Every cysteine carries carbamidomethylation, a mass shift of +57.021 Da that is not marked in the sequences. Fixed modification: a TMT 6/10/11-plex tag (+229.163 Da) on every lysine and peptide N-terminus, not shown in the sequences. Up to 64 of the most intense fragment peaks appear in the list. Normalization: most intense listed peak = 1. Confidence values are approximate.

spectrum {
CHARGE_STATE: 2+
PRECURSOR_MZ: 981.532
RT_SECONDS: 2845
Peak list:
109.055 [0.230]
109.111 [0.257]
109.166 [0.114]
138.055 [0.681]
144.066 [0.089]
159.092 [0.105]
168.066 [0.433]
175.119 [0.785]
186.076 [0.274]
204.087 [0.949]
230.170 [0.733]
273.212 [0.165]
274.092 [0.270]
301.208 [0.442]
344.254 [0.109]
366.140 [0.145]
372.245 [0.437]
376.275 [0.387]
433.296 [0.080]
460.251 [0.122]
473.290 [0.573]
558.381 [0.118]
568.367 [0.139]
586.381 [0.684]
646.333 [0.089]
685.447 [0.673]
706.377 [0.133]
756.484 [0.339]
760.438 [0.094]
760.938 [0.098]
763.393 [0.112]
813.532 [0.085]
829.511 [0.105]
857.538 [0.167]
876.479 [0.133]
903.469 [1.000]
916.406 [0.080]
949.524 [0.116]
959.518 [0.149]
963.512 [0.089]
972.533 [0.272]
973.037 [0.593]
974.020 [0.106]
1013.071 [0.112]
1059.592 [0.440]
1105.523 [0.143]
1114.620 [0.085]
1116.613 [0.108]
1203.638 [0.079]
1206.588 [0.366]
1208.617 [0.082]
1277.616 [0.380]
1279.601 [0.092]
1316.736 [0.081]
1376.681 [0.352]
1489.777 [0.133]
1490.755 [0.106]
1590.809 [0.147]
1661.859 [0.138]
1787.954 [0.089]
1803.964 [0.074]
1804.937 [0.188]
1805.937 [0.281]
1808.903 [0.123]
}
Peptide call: AATIVATSDGSLWGLDR, secure, 99%
Mods: only the fixed ones
Theoretical neutral mass: 1961.0421 Da
Explained intensity: 61%
Bond coverage: 13 of 16
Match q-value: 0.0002
From protein: cAMP-dependent protein kinase type II-alpha regulatory subunit (Prkar2a, P12368)
Protein positions: 215-231
Species: Rattus norvegicus
Observed mass: 1961.049 Da
Order not fixed by the main ion series: S8-D9, G14-D16
Marked peaks: y1 = 175.119; y4 = 460.251; y5 = 646.333; y8 = 903.469; y10 = 1105.523; y11 = 1206.588; y12 = 1277.616; y13 = 1376.681; y14 = 1489.777; y15 = 1590.809; y16 = 1661.859; b1 = 301.208; b2 = 372.245; b3 = 473.290; b4 = 586.381; b5 = 685.447; b6 = 756.484; b7 = 857.538; b9 = 1059.592; b10 = 1116.613; b11 = 1203.638; b12 = 1316.736; b16 = 1787.954; b4-H2O = 568.367; a1 = 273.212; a2 = 344.254; a4 = 558.381; precursor-H2O(2+) = 972.533; immonium W = 159.092; whole tag = 230.170; precursor-H2O(2+) iso1 = 973.037

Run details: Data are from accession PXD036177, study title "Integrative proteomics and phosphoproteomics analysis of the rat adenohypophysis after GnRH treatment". Sampled organism(s): Rattus norvegicus. The sample: material: adenohypophysis; multiplexed conditions: negative control and GnRH (gonadorelin) treated. The peptides come from proteins digested with trypsin. Instrument used: Q Exactive HF. Fragmentation used: HCD.